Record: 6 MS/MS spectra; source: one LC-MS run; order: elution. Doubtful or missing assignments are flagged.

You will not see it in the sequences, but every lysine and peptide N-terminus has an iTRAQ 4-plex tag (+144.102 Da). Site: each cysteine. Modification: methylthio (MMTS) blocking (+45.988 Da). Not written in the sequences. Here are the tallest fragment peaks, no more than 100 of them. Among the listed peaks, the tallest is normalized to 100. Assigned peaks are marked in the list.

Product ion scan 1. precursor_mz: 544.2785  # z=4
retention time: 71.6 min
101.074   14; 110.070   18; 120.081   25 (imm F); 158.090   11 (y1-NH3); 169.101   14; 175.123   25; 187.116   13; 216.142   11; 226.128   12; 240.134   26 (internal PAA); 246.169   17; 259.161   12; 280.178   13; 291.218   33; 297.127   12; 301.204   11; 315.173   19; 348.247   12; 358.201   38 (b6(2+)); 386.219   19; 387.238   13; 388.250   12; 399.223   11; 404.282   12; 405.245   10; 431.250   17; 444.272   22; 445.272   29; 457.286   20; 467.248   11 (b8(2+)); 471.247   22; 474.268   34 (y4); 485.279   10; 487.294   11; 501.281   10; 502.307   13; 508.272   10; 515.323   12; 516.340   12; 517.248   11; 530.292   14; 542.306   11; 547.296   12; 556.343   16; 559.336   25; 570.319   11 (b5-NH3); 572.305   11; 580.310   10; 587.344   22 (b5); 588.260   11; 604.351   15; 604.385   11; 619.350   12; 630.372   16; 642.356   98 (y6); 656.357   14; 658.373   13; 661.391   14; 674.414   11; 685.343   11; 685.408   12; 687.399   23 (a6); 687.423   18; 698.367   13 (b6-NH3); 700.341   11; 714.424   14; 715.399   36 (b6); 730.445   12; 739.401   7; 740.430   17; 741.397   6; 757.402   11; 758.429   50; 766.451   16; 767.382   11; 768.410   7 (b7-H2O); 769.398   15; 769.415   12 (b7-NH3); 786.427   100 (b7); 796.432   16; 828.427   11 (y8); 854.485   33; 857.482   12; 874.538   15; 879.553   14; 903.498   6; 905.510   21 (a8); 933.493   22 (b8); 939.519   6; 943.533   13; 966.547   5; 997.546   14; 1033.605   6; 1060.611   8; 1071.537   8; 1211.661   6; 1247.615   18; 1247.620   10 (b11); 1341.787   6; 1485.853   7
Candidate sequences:
1) RGGTAQAFQADVADPAAVER - fairly high

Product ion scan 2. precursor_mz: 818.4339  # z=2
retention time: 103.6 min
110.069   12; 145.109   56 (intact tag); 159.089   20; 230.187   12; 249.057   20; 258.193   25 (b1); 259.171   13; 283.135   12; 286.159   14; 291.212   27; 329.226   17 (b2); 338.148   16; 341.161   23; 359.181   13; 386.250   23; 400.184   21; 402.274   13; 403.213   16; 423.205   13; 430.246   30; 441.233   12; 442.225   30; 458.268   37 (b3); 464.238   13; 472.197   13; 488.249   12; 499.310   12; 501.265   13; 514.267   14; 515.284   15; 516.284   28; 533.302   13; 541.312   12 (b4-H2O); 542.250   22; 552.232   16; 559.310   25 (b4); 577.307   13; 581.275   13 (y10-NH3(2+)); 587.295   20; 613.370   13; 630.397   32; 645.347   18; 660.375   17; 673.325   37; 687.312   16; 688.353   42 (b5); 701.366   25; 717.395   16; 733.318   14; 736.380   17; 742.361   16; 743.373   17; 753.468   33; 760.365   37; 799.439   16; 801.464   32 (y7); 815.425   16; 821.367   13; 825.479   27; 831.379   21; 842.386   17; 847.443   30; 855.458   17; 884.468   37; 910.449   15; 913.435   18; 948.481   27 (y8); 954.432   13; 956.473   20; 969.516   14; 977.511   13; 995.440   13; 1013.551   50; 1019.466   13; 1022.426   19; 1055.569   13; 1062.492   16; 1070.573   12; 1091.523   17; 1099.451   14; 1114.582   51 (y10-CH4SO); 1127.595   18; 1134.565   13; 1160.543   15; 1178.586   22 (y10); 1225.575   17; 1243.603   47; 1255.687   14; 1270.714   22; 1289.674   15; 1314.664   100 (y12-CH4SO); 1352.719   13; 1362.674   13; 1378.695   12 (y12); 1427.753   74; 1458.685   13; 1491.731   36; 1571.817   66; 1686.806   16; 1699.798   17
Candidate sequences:
1) IAETEM[Oxidation]PALMTIR - medium
2) IAETEMPALM[Oxidation]TIR - very low
The site of the modification is ambiguous.

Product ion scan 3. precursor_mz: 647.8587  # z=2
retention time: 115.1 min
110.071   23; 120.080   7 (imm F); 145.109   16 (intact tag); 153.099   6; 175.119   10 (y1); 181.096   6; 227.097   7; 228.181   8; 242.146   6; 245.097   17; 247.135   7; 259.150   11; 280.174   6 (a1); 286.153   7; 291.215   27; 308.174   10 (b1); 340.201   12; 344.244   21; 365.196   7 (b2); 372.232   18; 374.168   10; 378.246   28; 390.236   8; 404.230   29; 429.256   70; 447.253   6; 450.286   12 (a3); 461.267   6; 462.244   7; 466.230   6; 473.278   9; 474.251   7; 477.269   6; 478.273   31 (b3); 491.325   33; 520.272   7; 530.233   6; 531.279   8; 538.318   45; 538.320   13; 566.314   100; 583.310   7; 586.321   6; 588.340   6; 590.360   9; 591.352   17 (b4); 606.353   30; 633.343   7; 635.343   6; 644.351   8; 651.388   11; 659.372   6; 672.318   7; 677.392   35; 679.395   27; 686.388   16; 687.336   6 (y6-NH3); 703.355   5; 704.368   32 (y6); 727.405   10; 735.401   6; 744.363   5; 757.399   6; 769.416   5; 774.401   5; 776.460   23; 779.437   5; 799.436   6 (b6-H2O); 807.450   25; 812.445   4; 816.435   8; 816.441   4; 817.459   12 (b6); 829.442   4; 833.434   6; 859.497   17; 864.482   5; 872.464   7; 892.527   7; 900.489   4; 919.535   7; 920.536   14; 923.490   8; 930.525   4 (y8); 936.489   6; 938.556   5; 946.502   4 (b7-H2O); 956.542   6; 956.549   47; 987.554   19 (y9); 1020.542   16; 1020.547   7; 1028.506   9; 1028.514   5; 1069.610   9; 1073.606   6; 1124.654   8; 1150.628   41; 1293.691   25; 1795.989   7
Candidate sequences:
1) YGLIPEFVGR - fairly high

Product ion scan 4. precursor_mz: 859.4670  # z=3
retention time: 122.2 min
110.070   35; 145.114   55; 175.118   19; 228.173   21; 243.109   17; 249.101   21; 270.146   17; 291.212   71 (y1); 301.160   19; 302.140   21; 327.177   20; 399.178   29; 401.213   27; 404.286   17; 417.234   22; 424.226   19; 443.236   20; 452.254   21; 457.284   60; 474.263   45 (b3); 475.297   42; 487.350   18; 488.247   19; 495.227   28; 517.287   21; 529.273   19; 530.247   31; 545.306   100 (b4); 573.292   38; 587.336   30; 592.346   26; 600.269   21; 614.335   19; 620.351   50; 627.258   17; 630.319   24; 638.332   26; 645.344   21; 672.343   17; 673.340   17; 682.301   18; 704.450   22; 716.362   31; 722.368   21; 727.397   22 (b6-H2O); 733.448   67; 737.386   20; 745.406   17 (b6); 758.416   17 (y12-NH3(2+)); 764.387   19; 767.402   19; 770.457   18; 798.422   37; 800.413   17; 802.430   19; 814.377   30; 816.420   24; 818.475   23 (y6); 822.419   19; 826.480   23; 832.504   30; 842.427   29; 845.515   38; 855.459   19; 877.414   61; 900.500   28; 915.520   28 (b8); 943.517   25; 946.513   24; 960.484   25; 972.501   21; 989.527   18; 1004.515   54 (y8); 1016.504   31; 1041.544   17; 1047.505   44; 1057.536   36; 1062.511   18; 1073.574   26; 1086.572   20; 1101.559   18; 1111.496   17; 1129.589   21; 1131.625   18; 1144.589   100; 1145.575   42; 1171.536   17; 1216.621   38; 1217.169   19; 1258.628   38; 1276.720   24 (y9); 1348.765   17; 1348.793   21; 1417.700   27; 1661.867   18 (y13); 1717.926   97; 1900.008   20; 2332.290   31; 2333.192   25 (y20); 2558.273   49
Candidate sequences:
1) VTEAISAVENAAKGEDVEAIK - fairly high

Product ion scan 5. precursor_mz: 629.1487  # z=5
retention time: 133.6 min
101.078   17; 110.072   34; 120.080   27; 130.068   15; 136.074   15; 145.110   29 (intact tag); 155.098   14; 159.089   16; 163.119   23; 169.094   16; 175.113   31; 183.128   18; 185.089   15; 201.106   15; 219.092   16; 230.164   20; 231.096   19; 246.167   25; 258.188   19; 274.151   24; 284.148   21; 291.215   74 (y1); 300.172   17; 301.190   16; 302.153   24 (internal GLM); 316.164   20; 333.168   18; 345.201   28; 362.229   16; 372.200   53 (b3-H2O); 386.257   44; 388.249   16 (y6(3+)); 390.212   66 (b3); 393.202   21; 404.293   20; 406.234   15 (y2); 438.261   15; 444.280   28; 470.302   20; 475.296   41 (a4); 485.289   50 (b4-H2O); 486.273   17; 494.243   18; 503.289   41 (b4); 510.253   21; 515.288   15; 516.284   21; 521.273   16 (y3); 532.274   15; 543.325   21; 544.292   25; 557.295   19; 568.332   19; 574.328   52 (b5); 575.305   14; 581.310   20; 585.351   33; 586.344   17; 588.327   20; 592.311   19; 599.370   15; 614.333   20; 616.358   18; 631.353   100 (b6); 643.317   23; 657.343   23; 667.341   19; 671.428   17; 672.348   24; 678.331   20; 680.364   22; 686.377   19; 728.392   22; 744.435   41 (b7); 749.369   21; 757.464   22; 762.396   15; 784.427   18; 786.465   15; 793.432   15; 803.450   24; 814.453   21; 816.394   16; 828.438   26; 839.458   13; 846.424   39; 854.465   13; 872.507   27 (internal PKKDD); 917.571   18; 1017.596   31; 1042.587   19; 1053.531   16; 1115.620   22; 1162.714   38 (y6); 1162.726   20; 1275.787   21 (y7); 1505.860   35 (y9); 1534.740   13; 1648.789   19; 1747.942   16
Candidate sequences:
1) ASSIAGLMITTEAM[Oxidation]VTELPKKDDK - low
2) ASSIAGLM[Oxidation]ITTEAMVTELPKKDDK - low
The site of the modification is ambiguous.

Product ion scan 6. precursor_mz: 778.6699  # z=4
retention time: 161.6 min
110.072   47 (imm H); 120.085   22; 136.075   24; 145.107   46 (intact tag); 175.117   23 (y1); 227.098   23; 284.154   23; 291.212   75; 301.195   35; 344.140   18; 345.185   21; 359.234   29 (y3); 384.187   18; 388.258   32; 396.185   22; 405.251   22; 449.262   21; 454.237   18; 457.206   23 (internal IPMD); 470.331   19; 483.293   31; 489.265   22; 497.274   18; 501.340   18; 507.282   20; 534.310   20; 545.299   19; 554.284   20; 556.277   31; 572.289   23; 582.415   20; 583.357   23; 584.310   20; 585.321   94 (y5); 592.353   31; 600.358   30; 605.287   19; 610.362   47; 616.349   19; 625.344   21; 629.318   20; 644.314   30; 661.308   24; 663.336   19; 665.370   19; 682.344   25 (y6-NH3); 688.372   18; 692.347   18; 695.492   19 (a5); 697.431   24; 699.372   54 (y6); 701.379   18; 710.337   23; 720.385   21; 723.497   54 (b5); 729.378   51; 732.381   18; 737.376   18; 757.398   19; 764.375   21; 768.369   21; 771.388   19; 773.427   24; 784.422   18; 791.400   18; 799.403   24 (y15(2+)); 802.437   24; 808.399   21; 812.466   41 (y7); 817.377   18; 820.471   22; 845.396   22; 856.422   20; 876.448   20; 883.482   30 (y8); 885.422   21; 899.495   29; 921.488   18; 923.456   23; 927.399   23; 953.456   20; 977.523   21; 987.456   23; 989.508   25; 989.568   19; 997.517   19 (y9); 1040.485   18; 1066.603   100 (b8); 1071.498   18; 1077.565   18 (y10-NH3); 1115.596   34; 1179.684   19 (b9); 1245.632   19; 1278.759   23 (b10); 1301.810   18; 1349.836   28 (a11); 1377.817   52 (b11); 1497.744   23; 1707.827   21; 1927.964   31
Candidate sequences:
1) RPIVIPMDIVVHAIGM[Oxidation]DPNALNPEIAR - fairly high

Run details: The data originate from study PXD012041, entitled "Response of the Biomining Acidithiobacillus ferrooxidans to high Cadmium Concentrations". Derived from Acidithiobacillus ferrooxidans ATCC 53993. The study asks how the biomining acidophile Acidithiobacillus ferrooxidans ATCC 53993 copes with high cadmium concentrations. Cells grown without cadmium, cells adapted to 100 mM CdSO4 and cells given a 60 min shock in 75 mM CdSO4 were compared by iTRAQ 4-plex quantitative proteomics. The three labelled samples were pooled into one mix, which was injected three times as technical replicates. The digest was prepared with trypsin. Instrument = TripleTOF 5600.